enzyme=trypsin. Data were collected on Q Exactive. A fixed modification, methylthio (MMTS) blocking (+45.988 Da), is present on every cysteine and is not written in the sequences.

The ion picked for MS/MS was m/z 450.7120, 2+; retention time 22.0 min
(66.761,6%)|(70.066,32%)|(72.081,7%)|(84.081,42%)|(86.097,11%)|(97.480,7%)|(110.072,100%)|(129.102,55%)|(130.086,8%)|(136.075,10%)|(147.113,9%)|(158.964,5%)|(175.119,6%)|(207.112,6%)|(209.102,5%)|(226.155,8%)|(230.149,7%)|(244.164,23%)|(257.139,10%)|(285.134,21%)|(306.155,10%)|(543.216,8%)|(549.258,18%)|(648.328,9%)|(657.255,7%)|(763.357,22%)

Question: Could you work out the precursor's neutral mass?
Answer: It is 899.409 Da, since (m/z − 1.00728) × 2 gives that value.

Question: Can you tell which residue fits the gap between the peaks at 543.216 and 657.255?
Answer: Gap: 114.039 | Match: asparagine (N) | Residue mass: 114.043

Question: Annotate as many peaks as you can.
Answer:
y1 +K 147.113
y2 +P 244.164
y6 763.357
b2 +HF 285.134
b4 +EE 543.216
b5 +N 657.255
y1-18 129.102
y1-17 130.086
y2-18 226.155
a2 257.139
Imm-P 70.066
Imm-K-17 84.081
Imm-H 110.072

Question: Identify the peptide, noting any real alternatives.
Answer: HFEENPK, 0.99

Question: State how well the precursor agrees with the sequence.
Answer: Theory gives m/z 450.7141; the error is then -4.8 ppm.

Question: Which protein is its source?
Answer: ATP-dependent RNA helicase DBP9 (DBP9, Q06218), residues 515 to 521.